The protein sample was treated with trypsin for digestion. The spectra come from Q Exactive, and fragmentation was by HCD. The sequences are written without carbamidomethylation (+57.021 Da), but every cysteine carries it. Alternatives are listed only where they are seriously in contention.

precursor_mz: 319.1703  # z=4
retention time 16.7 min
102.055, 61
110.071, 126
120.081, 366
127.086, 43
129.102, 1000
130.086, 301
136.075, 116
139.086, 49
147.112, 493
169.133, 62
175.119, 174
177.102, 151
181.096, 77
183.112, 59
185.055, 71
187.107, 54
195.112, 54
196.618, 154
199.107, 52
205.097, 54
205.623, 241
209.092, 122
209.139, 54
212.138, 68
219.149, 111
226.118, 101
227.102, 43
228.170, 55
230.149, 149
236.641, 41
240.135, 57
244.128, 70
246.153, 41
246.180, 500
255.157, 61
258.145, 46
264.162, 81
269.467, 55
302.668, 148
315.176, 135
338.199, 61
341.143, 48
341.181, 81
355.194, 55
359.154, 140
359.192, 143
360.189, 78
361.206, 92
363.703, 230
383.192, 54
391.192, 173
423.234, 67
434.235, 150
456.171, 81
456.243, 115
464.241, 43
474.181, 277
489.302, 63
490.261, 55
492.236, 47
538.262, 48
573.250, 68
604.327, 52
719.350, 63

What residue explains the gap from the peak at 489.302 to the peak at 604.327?
The observed gap, 115.025, agrees with the residue mass of aspartate (D), 115.027.

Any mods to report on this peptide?
None.

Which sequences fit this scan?
1) TKEPVDDKDVK (99%)

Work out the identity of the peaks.
y1 at 147.112, y2 at 246.180, y3 at 361.206, y4 at 489.302, y5 at 604.327, y5^2 at 302.668, y6 at 719.350, b2 at 230.149, b3 at 359.192, b4 at 456.243, y1-H2O at 129.102, y1-NH3 at 130.086, y2-H2O at 228.170, y4-NH3^2 at 236.641, b2-H2O at 212.138, b3-H2O at 341.181, internal-KEP at 355.194, internal-DDK at 359.154, internal-DDKD at 474.181, imm E at 102.055

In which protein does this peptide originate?
Fatty acid synthase subunit alpha (FAS2, P19097), residues 1080 to 1090.

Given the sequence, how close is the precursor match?
The error is -3.2 ppm, given a calculated m/z of 319.1713.

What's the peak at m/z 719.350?
The annotation at m/z 719.350 is y6, which stands for the last 6 residues (DDKDVK), charge 1+.

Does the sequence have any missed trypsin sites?
Missed cleavages: 2; C-terminal to K2 and K8.